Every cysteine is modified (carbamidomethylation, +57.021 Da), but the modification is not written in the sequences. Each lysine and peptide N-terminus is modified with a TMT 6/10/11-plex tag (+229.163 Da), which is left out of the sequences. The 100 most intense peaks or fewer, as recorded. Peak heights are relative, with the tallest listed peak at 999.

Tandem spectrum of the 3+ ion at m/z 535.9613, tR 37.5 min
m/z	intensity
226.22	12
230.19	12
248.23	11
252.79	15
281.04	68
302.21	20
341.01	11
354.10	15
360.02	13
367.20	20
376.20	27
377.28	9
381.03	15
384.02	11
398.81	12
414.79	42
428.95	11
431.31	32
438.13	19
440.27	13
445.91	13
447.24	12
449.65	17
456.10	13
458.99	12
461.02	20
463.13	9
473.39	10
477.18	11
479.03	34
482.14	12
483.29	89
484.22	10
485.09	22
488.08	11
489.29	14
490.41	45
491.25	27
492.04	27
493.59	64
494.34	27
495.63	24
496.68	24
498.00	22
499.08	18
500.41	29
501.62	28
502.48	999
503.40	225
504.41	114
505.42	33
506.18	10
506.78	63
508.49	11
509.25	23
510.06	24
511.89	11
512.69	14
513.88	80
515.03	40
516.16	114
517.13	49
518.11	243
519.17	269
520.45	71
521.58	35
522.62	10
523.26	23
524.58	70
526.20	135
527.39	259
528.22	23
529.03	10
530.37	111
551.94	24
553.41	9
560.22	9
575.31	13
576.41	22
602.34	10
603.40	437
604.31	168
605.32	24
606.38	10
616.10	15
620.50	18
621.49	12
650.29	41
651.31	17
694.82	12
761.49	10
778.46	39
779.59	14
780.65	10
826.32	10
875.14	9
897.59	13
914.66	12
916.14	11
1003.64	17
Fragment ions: y2 +NK = 490.41; y3 +C = 650.29; y4 +Q = 778.46; y6^2 +PQ = 502.48; y7^2 +V = 551.94; b1 +H = 367.20; b3 +HV = 603.40; b5^2 +PQ = 414.79; b6^2 +Q = 479.03; precursor-H2O^3 = 530.37; b3 isotope = 604.31; y3 isotope = 651.31; y4 isotope = 779.59
Proposed sequence: HHVPQQCNK
Probability correct: 99%
Modifications: only the fixed ones
Monoisotopic mass: 1604.8611 Da
Matched intensity: 39%
Bond coverage: 6 of 8
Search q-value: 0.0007
Source protein: Dual E2 ubiquitin-conjugating enzyme/E3 ubiquitin-protein ligase BIRC6 (BIRC6, Q9NR09)
Taxon: Homo sapiens
Residues whose order the peaks leave open: P4-Q5, N8-K9

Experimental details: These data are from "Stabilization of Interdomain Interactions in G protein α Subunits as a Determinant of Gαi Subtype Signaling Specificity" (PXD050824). The sample originates from Homo sapiens. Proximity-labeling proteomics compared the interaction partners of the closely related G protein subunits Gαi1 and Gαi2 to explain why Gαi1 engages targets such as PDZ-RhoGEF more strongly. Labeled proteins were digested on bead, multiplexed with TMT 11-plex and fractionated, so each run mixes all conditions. Protease: trypsin. Precursors were fragmented using CID; instrument: Orbitrap Fusion. The fragment scans are low resolution (about ±0.5 m/z).